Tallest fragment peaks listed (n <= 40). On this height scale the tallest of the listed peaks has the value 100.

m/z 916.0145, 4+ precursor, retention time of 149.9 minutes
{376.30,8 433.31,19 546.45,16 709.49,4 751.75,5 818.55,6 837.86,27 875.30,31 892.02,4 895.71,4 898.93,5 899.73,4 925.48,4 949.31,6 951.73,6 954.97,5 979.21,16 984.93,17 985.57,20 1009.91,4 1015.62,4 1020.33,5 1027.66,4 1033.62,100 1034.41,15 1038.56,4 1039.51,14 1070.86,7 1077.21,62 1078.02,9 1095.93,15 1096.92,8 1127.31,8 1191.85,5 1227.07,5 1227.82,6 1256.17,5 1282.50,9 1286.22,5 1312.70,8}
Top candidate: (+229.16)-NVGLDIEAEVPAVK(+229.16)DMLEAGILDTYLGK(+229.16) [90%]
PTMs: a TMT 6/10/11-plex tag on the N-terminus, a TMT 6/10/11-plex tag on K14 and a TMT 6/10/11-plex tag on K28
Error: -0.4 ppm
Intensity explained: 15%
Bond coverage: 9 of 27
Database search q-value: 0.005
Observed mass: 3660.029 Da
Order taken from the database: N1-M16, E18-A19, G20-I21, D23-T24
Peak assignments:
y1 376.30
y2 433.31
y3 546.45
y4 709.49
y6 925.48
y7 1038.56
b16^2 1070.86
b17^2 1127.31
b19^2 1227.07

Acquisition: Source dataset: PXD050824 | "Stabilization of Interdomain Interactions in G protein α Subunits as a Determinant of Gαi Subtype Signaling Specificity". Sampled organism(s): Homo sapiens. Cleavage enzyme: trypsin. Mass spectrometer Orbitrap Fusion, fragmentation CID. MS2 resolution: low (0.5 m/z tolerance).